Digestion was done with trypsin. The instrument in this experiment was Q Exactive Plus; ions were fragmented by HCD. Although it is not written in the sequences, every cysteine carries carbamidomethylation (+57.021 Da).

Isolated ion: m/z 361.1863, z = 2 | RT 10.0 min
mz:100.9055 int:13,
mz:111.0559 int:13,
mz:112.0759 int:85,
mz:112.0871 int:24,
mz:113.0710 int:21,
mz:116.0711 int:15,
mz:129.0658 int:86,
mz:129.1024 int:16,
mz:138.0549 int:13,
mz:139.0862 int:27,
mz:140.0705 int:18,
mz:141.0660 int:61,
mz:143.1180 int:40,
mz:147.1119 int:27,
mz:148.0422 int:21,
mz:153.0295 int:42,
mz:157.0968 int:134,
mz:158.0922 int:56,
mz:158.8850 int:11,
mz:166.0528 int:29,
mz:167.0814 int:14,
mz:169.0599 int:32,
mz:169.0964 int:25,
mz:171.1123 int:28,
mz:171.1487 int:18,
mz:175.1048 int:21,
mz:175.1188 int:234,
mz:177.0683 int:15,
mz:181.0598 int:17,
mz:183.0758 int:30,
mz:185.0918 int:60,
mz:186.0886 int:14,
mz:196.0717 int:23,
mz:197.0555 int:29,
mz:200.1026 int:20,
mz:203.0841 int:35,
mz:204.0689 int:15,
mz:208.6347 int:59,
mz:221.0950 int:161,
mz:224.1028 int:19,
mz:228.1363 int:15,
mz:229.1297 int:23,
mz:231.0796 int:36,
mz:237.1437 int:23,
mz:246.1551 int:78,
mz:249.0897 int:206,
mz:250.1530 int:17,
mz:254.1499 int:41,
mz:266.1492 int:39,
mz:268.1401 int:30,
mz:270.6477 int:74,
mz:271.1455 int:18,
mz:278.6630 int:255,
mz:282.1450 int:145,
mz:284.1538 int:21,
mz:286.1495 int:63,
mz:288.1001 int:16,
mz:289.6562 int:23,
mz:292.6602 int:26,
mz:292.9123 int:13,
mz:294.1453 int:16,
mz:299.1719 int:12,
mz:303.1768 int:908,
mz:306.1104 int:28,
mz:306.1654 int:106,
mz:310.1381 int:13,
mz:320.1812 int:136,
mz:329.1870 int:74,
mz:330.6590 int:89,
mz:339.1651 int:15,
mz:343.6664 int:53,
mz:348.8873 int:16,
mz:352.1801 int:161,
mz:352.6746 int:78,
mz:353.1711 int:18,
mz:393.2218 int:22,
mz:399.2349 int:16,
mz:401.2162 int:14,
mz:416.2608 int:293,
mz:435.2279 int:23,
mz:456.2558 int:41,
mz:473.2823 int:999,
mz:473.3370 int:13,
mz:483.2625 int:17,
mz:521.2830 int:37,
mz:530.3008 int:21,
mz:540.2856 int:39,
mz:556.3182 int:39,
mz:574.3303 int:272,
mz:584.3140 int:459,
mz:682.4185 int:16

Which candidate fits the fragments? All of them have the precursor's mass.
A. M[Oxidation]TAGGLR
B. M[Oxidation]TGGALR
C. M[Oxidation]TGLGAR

C = M[Oxidation]TGLGAR. For the b and y ions, the match counts are 5 for A, 8 for B and 10 for C.

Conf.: 99%
Interpreted peaks:
175.1188  y1
246.1551  y2
303.1768  y3
416.2608  y4
208.6347  y4 2+
473.2823  y5
237.1437  y5 2+
574.3303  y6
249.0897  b2
306.1104  b3
158.0922  y1-NH3
229.1297  y2-NH3
286.1495  y3-NH3
399.2349  y4-NH3
456.2558  y5-NH3
556.3182  y6-H2O
278.6630  y6-H2O 2+
185.0918  b2-CH4SO
231.0796  b2-H2O
288.1001  b3-H2O
221.0950  a2
329.1870  prec-CH4SO 2+
352.1801  prec-H2O 2+
352.6746  prec-NH3 2+
129.0658  int(GA)
143.1180  int(GL-CO)
171.1123  int(GL)
299.1719  int(GLGA)
112.0871  imm R-NH3